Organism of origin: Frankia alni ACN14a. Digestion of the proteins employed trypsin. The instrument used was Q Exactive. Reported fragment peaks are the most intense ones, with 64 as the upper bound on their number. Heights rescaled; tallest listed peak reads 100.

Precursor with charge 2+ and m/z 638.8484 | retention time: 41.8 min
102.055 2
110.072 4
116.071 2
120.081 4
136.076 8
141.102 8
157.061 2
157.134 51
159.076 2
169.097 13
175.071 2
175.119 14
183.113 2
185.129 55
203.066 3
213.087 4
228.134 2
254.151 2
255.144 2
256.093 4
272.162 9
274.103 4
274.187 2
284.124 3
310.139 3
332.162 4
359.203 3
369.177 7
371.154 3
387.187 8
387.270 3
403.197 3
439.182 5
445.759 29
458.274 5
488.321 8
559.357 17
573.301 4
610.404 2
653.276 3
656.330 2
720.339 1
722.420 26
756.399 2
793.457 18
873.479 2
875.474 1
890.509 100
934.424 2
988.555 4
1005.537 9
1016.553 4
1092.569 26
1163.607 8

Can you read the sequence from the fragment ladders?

Precursor at m/z 638.8484 and 2+, hence neutral mass 1275.682 Da.

Starting from water plus a proton (19.018), the y series reads from the C-terminus:
y1 175.119: +156.101 = R
y2 274.187: +99.068 = V
y3 387.270: +113.083 = L/I
y4 488.321: +101.051 = T
y5 559.357: +71.036 = A
y6 722.420: +163.063 = Y
y7 793.457: +71.037 = A
y8 890.509: +97.052 = P
y9 1005.537: +115.028 = D
y10 1092.569: +87.032 = S
y11 1163.607: +71.038 = A
Whole peptide (MH+) minus the last y ion: 113.08 = L/I

b fragments, read from the N-terminus, starting with one proton (1.007):
b2 185.129: +184.122 = a gap that may be A + L/I (this step gives no order)
b3 272.162: +87.033 = S
b4 387.187: +115.025 = D

We match the spectrum to LASDPAYATLVR, calculated mass 1275.682 Da. The mass differences alone cannot distinguish L from I.

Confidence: 0.99
Peaks accounted for:
ion	m/z
y1	175.12
y2	274.19
y3	387.27
y4	488.32
y5	559.36
y6	722.42
y7	793.46
y8	890.51
y8^2	445.76
y9	1005.54
y10	1092.57
y11	1163.61
b2	185.13
b3	272.16
b4	387.19
y8-NH3	873.48
y11-H2O^2	573.30
b3-H2O	254.15
b4-H2O	369.18
a2	157.13
int PA-CO	141.10
int AS	159.08
int PA	169.10
int SD-CO	175.07
int SD	203.07
int DP	213.09
int ASD-H2O	256.09
int ASD	274.10
int DPA	284.12
int PAY	332.16
int ASDP	371.15
int PAYA	403.20
immonium Y	136.08